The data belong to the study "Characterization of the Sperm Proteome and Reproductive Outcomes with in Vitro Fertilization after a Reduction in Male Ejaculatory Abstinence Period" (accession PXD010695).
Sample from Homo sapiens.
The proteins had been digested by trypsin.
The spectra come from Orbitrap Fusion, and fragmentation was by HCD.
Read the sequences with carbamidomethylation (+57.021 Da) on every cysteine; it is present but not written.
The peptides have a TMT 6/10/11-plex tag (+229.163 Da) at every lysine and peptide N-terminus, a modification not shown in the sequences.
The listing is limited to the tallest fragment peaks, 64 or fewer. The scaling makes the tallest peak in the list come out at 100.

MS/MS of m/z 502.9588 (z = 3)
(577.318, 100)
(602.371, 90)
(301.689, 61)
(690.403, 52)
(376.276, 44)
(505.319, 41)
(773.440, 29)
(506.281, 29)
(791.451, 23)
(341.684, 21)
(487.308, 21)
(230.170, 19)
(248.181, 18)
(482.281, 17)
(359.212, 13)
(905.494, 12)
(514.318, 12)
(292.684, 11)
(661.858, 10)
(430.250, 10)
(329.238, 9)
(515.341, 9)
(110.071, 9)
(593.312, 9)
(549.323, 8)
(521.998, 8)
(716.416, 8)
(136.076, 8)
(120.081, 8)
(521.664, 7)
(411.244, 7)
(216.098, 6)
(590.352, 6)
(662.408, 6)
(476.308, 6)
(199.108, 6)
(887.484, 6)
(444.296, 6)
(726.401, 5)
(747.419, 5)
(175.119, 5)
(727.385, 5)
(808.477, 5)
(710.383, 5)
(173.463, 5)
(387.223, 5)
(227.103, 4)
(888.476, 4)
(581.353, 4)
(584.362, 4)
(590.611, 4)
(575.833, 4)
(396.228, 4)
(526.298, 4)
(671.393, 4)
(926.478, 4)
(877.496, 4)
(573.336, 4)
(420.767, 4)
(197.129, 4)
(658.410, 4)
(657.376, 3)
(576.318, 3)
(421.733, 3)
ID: EFALTNPEK, confident
PTMs: only the fixed ones
Calculated monoisotopic mass: 1505.8495 Da
Explained intensity: 69%
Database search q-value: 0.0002
Matched peaks:
ion	m/z
b3+	577.318
y3+	602.371
y3++	301.689
b4+	690.403
y1+	376.276
y2+	505.319
b5-H2O+	773.440
b2+	506.281
b5+	791.451
y2-H2O+	487.308
tag ion	230.170
b1+	359.212
b6+	905.494
y3-H2O++	292.684
a3+	549.323
y4+	716.416
immonium F	120.081
internal TN	216.098
a4+	662.408
internal PE-CO	199.108
b6-H2O+	887.484
internal PE	227.103
y3-H2O+	584.362
a6+	877.496